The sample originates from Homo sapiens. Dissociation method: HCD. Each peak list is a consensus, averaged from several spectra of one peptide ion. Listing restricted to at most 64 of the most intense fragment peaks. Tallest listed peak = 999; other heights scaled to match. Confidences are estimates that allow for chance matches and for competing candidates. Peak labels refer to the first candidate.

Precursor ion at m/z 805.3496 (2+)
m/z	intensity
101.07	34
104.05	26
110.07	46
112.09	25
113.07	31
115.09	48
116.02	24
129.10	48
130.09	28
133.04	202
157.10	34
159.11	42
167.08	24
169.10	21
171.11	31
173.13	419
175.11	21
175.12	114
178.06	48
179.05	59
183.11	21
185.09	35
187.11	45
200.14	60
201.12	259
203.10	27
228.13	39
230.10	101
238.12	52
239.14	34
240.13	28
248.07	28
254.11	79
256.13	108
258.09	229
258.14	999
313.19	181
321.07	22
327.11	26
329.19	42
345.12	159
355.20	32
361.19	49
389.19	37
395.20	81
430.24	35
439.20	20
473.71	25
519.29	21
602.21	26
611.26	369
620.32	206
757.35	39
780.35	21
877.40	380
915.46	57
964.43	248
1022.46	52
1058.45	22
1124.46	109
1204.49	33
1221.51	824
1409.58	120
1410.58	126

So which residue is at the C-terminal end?
It is tyrosine (Y).

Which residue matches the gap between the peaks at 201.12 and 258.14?
The separation is 57.02, consistent with glycine (G) at residue mass 57.02.

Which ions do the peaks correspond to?
y3+ = 395.20, y5+ = 620.32, y6+ = 780.35, y7+ = 877.40, y7++ = 439.20, y8+ = 964.43, y9+ = 1124.46, y10+ = 1221.51, y10++ = 611.26, y12+ = 1409.58, b2+ = 201.12, b3+ = 258.14, b4+ = 389.19, y8-H2O++ = 473.71, y10-NH3+ = 1204.49, b2-H2O+ = 183.11, b3-H2O+ = 240.13, a2+ = 173.13, a4+ = 361.19, int. VG-CO = 129.10, int. VG = 157.10, int. SP-H2O = 167.08, int. SP = 185.09, int. PC(+57.02)-CO = 230.10, int. C(+57.02)S = 248.07, int. PC(+57.02) = 258.09, int. PC(+57.02)S-H2O = 327.11, int. PC(+57.02)S = 345.12, int. PC(+57.02)SPC(+57.02) = 602.21, imm(Q) = 101.07, imm(M) = 104.05, imm(R-NH3) = 112.09, imm(C(cam)) = 133.04, y12+ iso1 = 1410.58

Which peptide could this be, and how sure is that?
  TVGMPC(+57.02)SPC(+57.02)PQGRY (99%)

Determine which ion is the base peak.
The ion b3+ gives the peak at m/z 258.14; it corresponds to the first 3 residues (TVG), charge 1+.